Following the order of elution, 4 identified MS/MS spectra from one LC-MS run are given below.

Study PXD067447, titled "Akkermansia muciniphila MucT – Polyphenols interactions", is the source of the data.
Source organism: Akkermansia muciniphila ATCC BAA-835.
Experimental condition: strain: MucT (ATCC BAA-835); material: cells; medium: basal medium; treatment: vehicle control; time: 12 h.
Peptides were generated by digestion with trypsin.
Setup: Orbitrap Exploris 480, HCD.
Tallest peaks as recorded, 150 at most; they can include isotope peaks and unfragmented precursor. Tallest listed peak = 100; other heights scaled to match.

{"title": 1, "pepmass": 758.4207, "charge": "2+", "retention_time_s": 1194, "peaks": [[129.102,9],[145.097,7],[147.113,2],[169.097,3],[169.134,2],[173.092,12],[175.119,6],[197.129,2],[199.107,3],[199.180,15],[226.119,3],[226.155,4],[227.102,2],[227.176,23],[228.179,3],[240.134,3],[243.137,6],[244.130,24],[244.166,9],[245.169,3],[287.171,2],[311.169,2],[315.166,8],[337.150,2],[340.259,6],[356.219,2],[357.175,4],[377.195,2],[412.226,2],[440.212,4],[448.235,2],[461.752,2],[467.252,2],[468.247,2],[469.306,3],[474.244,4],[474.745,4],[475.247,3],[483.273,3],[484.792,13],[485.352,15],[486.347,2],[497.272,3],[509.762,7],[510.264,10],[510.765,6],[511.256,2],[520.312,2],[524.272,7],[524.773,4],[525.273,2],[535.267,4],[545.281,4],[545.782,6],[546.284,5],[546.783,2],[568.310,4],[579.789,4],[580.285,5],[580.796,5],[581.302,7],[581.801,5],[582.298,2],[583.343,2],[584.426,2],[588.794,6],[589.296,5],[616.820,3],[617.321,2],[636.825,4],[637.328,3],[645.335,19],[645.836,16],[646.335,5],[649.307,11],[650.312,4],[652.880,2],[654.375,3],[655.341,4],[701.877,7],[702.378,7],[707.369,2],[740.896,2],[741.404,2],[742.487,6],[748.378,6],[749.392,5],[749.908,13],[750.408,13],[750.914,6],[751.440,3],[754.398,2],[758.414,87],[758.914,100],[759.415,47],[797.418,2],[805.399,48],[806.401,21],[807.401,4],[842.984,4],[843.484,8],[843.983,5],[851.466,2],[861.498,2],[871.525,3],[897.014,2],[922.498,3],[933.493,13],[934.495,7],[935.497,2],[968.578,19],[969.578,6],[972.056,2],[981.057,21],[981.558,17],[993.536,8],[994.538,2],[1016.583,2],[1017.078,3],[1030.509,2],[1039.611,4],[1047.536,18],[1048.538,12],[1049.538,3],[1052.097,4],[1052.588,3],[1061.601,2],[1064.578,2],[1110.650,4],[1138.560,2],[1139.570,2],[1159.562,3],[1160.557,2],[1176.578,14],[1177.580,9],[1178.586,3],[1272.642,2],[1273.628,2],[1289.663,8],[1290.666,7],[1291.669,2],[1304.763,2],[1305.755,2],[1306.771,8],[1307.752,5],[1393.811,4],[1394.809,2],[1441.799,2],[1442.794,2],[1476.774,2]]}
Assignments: 175.119 y1+ +R | 377.195 y3+ +AM | 448.235 y4+ +A | 535.267 y5+ +S | 649.307 y6+ +N | 748.378 y7+ +V | 805.399 y8+ +G | 933.493 y9+ +K | 467.252 y9++ | 1047.536 y10+ +N | 524.272 y10++ | 1176.578 y11+ +E | 588.794 y11++ | 1289.663 y12+ +L | 645.335 y12++ | 701.877 y13++ +L | 227.176 b2+ +LL | 340.259 b3+ +L | 469.306 b4+ +E | 583.343 b5+ +N | 1030.509 y10-NH3+ | 1159.562 y11-NH3+ | 579.789 y11-H2O++ | 580.285 y11-NH3++ | 1272.642 y12-NH3+ | 636.825 y12-NH3++ | 751.440 b7-NH3+ | 199.180 a2+ | 749.908 parent-NH3++ | 758.414 parent++ | 356.219 int LLE | 357.175 int LEN | 228.179 b2+ isotope | 524.773 y10++ isotope | 525.273 y10++ 2nd isotope | 589.296 y11++ isotope | 637.328 y12-NH3++ isotope | 645.836 y12++ isotope | 646.335 y12++ 2nd isotope | 650.312 y6+ isotope | 702.378 y13++ isotope | 750.408 parent-NH3++ isotope | 750.914 parent-NH3++ 2nd isotope | 758.914 parent++ isotope | 759.415 parent++ 2nd isotope | 806.401 y8+ isotope | 807.401 y8+ 2nd isotope | 934.495 y9+ isotope | 935.497 y9+ 2nd isotope | 1048.538 y10+ isotope | 1049.538 y10+ 2nd isotope | 1160.557 y11-NH3+ isotope | 1177.580 y11+ isotope | 1178.586 y11+ 2nd isotope | 1290.666 y12+ isotope | 1291.669 y12+ 2nd isotope
Best candidate: LLLENKGVNSAAMR
Conf.: 0.99
Likely also present: TAAAPAAAEKSPVAAPESAVPKLK, 3+, precursor 759.10. Ions: 147.113 y1+ | 173.092 b2+ | 244.130 b3+ | 315.166 b4+ | 742.487 y7+ | 871.525 y8+ | 968.578 y9+ | 1039.611 y10+ | 1110.650 y11+ | 1306.771 y13+ | 1393.811 y14+

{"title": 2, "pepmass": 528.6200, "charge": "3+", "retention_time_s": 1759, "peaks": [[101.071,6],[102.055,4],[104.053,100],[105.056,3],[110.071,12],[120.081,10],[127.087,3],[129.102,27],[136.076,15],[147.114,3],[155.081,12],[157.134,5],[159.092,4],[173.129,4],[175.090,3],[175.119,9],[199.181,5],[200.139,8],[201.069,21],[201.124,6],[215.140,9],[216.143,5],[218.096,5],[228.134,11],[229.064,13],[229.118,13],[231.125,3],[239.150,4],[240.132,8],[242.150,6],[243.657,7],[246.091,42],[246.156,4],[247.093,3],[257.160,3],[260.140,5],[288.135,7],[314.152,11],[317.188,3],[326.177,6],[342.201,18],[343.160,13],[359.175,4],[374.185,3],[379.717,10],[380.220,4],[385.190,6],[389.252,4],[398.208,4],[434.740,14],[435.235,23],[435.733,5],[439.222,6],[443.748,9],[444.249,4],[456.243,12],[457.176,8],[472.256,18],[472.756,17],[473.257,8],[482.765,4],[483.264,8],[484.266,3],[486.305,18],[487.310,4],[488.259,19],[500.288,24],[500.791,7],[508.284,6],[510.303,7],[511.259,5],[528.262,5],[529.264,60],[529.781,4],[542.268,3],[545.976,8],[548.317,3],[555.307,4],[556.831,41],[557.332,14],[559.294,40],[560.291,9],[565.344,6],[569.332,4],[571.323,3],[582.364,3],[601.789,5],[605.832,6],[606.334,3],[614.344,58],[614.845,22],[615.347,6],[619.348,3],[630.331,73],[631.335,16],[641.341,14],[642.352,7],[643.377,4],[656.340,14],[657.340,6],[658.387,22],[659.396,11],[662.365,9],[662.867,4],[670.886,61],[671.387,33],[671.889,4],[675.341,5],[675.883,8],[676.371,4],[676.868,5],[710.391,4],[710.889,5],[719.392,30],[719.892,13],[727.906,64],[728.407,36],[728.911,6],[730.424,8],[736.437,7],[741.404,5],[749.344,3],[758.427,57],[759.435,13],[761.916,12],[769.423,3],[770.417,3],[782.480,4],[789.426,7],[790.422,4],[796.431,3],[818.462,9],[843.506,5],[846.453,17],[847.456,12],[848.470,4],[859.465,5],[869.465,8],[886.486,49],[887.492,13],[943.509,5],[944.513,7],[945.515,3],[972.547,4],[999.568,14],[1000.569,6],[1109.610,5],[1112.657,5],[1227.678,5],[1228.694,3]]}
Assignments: 147.114 y1+ +K | 658.387 y8+ | 789.426 y9+ +M | 846.453 y10+ +G | 943.509 y11+ +P | 472.256 y11++ | 605.832 y14++ +PGL | 374.185 b4+ | 641.341 b7+ +PGL | 398.208 b9++ +PG | 129.102 y1-H2O+ | 104.053 M immonium | 105.056 M immonium isotope | 472.756 y11++ isotope | 473.257 y11++ 2nd isotope | 606.334 y14++ isotope | 659.396 y8+ isotope | 790.422 y9+ isotope | 847.456 y10+ isotope
Best candidate: GGKMPGLPGMGGGLGGLK
Conf.: 0.90

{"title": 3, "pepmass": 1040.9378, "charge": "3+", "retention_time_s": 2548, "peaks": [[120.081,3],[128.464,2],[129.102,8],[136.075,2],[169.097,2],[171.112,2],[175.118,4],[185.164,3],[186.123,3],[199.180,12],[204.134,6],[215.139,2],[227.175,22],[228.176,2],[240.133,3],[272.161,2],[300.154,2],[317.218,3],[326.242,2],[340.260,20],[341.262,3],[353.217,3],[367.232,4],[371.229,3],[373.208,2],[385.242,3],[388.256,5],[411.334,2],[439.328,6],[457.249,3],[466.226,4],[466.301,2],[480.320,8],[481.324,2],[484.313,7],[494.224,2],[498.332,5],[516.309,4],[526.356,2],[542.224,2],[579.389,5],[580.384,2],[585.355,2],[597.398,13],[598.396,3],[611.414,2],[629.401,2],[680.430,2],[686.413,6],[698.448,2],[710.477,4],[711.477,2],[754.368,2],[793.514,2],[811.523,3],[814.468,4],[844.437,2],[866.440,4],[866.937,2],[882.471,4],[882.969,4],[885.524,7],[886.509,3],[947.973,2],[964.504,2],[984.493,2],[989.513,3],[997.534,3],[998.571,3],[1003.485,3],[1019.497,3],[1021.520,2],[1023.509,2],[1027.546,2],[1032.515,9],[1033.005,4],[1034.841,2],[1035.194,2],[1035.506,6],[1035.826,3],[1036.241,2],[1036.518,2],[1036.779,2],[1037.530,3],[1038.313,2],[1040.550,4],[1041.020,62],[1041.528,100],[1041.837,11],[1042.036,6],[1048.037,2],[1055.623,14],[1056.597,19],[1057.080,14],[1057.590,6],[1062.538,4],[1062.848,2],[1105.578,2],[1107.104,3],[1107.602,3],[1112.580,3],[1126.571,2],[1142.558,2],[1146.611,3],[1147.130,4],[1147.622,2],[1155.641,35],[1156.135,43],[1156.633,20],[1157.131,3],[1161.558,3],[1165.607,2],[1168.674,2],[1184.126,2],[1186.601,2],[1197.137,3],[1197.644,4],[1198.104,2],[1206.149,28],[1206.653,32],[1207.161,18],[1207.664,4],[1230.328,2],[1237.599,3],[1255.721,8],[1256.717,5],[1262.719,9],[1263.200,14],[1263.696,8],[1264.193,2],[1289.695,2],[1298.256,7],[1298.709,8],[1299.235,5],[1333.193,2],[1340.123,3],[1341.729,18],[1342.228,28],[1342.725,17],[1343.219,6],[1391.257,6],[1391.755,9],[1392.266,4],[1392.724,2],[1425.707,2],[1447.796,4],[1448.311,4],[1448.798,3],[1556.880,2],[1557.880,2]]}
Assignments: 204.134 y2+ +GK | 317.218 y3+ +I | 388.256 y4+ +A | 516.309 y5+ +Q | 629.401 y6+ +L | 686.413 y7+ +G | 814.468 y8+ +Q | 885.524 y9+ +A | 1055.623 y11+ +GL | 1255.721 y13+ +SI | 1556.880 y16+ +TTV | 1056.597 y22++ | 1107.104 y23++ +T | 1155.641 y24++ +P | 1206.149 y25++ +T | 1262.719 y26++ +I | 1341.729 y28++ +SA | 1391.257 y29++ +V | 1447.796 y30++ +L | 227.175 b2+ +LI | 340.260 b3+ +L | 439.328 b4+ +V | 526.356 b5+ +S | 597.398 b6+ +A | 710.477 b7+ +I | 811.523 b8+ +T | 129.102 y1-H2O+ | 186.123 y2-H2O+ | 371.229 y4-NH3+ | 1146.611 y24-H2O++ | 1147.130 y24-NH3++ | 1197.137 y25-H2O++ | 1289.695 y27-NH3++ | 1333.193 y28-NH3++ | 579.389 b6-H2O+ | 793.514 b8-H2O+ | 199.180 a2+ | 411.334 a4+ | 171.112 int IG | 215.139 int IT | 272.161 int SAI | 300.154 int TPT | 326.242 int ILV | 373.208 int SAIT | 228.176 b2+ isotope | 341.262 b3+ isotope | 598.396 b6+ isotope | 711.477 b7+ isotope | 1107.602 y23++ isotope | 1147.622 y24-NH3++ isotope | 1156.135 y24++ isotope | 1156.633 y24++ 2nd isotope | 1157.131 y24++ 3rd isotope | 1197.644 y25-H2O++ isotope | 1206.653 y25++ isotope | 1207.161 y25++ 2nd isotope | 1207.664 y25++ 3rd isotope | 1256.717 y13+ isotope | 1342.228 y28++ isotope | 1342.725 y28++ 2nd isotope | 1343.219 y28++ 3rd isotope | 1391.755 y29++ isotope | 1392.266 y29++ 2nd isotope | 1557.880 y16+ isotope
Best candidate: LILVSAITPTPSGEGKTTVSIGLAQGLQAIGK
Conf.: 0.99

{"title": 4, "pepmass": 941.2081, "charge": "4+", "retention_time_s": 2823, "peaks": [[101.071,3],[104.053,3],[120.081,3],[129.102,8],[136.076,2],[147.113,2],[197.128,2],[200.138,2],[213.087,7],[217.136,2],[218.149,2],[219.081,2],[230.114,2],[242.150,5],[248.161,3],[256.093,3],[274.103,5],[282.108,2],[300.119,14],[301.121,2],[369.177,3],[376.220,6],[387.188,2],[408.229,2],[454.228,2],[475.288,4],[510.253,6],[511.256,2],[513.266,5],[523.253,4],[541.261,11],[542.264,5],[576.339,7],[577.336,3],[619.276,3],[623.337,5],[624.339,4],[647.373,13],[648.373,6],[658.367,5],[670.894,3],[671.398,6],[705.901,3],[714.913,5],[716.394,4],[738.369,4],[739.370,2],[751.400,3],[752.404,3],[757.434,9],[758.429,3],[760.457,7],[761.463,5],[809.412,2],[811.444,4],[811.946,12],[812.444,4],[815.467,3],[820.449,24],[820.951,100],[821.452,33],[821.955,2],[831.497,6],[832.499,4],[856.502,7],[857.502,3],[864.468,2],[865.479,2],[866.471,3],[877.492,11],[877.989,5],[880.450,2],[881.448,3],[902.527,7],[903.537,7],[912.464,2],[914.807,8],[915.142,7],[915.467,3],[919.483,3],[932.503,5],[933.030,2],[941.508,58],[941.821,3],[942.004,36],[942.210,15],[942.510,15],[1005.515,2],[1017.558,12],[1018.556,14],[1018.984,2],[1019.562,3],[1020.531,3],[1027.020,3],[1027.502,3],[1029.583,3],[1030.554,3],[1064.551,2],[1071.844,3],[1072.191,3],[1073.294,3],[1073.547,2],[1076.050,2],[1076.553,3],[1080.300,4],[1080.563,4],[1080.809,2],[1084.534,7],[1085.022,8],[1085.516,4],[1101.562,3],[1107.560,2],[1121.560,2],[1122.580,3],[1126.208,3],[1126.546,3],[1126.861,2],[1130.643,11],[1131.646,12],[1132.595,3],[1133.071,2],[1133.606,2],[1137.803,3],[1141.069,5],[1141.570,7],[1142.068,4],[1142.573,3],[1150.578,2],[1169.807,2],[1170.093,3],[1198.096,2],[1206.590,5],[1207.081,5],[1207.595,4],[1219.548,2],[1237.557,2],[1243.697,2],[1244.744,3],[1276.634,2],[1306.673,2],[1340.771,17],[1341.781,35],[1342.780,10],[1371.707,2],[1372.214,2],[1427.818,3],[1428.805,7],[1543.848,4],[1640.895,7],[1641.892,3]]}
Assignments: 147.113 y1+ +K | 218.149 y2+ +A | 716.394 y6+ | 815.467 y7+ +V | 408.229 y7++ | 1029.583 y9+ +TL | 912.464 y16++ | 1027.020 y18++ +ND | 1084.534 y19++ +D | 1141.069 y20++ +I | 1206.590 y21++ +M | 274.103 b3+ +DGT | 387.188 b4+ +I | 1237.557 b11+ | 619.276 b11++ | 129.102 y1-H2O+ | 200.138 y2-H2O+ | 1198.096 y21-NH3++ | 256.093 b3-H2O+ | 369.177 b4-H2O+ | 1219.548 b11-H2O+ | 101.071 Q immonium | 104.053 M immonium | 136.076 Y immonium | 1141.570 y20++ isotope | 1142.068 y20++ 2nd isotope | 1142.573 y20++ 3rd isotope | 1207.081 y21++ isotope
Best candidate: DGTIYWGKDNSLMIDNDMNNHNLATLVQQLEAK
Conf.: 0.90
Likely also present: AGLPDSPILDAAIATVQTK, 2+, precursor 941.02. Ions: 242.150 b3+ | 248.161 y2+ | 376.220 y3+ | 454.228 b5+ | 475.288 y4+ | 541.261 b6+ | 576.339 y5+ | 647.373 y6+ | 751.400 b8+ | 760.457 y7+ | 831.497 y8+ | 902.527 y9+ | 1017.558 y10+ | 1130.643 y11+ | 1340.771 y13+ | 1427.818 y14+